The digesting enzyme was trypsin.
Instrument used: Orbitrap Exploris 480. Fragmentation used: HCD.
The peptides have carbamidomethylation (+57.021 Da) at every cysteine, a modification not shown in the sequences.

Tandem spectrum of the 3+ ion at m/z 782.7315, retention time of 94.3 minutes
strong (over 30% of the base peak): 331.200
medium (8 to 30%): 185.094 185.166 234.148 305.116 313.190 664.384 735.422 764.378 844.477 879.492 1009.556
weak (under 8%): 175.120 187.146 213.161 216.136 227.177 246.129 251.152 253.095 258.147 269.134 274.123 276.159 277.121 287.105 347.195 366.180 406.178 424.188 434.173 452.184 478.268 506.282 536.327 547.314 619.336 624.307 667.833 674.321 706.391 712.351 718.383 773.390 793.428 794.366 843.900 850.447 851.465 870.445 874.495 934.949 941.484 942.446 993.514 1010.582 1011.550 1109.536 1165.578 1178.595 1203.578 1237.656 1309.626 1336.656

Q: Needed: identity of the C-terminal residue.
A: Lysine, written K.

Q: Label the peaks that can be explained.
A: y2+ 276.159, y3+ 347.195, y5+ 547.314, y8+ 874.495, y9+ 1011.550, y9++ 506.282, y11+ 1237.656, y11++ 619.336, y16++ 942.446, y17+++ 674.321, b2+ 213.161, b9+ 1109.536, b13++ 794.366, b14++ 843.900, y2-H2O+ 258.147, b16-H2O++ 934.949, a2+ 185.166

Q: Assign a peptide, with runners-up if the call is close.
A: LVLHDWSEEPEHDVLSIAEK
How sure: 99%